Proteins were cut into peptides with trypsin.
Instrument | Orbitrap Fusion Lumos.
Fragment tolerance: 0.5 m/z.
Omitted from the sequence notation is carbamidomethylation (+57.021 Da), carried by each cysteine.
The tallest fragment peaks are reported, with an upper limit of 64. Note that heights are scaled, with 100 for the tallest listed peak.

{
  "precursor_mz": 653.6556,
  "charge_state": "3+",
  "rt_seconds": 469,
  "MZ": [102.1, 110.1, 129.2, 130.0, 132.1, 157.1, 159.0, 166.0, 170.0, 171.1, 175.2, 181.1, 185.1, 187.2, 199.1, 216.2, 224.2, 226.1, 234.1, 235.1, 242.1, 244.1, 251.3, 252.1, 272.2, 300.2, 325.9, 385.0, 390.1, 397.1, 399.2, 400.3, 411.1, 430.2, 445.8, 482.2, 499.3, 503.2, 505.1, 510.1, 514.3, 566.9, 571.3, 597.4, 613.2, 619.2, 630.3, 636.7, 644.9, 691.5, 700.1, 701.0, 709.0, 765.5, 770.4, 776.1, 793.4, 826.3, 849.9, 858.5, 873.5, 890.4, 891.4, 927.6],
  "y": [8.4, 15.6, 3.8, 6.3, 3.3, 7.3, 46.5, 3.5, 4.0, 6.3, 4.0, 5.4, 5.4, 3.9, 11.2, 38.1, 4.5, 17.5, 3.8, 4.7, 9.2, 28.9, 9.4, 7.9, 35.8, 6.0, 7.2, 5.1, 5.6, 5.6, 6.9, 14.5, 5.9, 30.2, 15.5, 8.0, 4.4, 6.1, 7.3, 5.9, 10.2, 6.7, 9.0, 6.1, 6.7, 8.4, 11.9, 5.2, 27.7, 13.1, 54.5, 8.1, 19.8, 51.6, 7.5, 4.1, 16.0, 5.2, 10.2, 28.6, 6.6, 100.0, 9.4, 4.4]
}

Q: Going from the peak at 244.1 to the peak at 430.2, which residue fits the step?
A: With a residue mass of 186.1, tryptophan (W) matches the gap of 186.1.

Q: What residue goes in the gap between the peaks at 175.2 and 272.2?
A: Delta = 97.0; match: proline (P) (residue mass 97.1).

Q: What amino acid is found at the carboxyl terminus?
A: Arginine, R.

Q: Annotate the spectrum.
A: 175.2 (y1 +R); 272.2 (y2 +P); 400.3 (y3 +K); 630.3 (y5 +TE); 793.4 (y6 +Y); 890.4 (y7 +P); 445.8 (y7²⁺); 514.3 (y8²⁺ +H); 571.3 (y9²⁺ +N); 644.9 (y10²⁺ +F); 709.0 (y11²⁺ +Q); 765.5 (y12²⁺ +I); 858.5 (y13²⁺ +W); 244.1 (b2 +NE); 430.2 (b3 +W); 157.1 (y1-H2O); 226.1 (b2-H2O); 216.2 (a2); 849.9 (y13-NH3²⁺ or y13-H2O²⁺); 110.1 (immonium H); 159.0 (immonium W); 891.4 (y7 iso1)

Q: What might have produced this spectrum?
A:
  NEWIQFNHPYTEKPR	99%

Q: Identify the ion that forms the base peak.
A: At m/z 890.4 the ion is y7, which denotes the last 7 residues (PYTEKPR), charge 1+.